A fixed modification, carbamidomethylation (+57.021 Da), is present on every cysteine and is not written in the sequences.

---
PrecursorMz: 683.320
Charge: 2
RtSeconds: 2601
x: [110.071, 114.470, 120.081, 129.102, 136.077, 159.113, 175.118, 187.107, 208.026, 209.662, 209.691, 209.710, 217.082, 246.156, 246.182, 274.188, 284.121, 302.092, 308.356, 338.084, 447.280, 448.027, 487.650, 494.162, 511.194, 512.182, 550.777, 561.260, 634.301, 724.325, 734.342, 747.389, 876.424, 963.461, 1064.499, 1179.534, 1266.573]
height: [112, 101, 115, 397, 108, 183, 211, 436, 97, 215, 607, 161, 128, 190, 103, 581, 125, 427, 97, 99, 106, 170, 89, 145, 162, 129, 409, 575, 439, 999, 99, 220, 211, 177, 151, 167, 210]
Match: VSDTSELSDGEVK
Estimated confidence: 0.99
Modified residues: none
Elemental formula: C55H92N14O26
Cleavages seen: 8 of 12
Observed mass: 1364.625 Da
Fragment matches: 129.10 is y_1-H2O | 159.11 is a_2 | 187.11 is b_2 | 246.18 is y_2 | 284.12 is b_3-H2O | 634.30 is y_6 | 747.39 is y_7 | 876.42 is y_8 | 963.46 is y_9 | 1064.50 is y_10 | 1179.53 is y_11 | 1266.57 is y_12

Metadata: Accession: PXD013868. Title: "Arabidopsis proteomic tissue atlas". Organism(s): Arabidopsis thaliana. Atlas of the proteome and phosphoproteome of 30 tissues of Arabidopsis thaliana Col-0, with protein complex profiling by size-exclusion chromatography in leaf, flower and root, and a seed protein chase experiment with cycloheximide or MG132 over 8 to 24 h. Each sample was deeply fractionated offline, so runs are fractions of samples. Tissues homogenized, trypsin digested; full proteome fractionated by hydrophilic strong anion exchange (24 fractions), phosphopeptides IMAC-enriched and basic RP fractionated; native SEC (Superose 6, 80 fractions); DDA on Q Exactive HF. Conditions of this sample: strain: Columbia-0; genotype: wild type. The protease used was trypsin. Peptides were fragmented with HCD and the spectra were recorded on Q Exactive HF.